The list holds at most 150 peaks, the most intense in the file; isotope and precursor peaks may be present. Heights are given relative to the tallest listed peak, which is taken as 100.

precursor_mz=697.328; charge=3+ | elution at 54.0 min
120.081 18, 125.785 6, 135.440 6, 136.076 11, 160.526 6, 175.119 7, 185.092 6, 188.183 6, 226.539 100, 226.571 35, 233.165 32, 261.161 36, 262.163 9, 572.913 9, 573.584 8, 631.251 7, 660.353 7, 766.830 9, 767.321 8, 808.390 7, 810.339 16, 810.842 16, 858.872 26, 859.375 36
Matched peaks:
175.119 y1
766.830 y14^2
810.339 y15^2
858.872 y16^2
261.161 b2
233.165 a2
120.081 imm F
262.163 b2+i
810.842 y15^2+i
859.375 y16^2+i
First choice: LFLPSSTDDAEHDEALSSR
Confidence: 90%
Modified residues: none
Elemental formula: C88H136N24O35
Share of listed intensity explained: 48%
Bond coverage: 5 of 18
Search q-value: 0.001
Measured neutral mass: 2088.962 Da
Order taken from the database: L1-F2, S6-S18

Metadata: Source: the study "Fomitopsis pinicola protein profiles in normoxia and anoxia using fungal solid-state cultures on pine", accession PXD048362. In terms of species, the sample is from Fomitopsis pinicola. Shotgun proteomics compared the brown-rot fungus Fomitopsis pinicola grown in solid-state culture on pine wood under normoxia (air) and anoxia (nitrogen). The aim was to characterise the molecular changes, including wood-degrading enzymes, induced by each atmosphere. Proteolysis: trypsin. Which instrument? Orbitrap Exploris 480.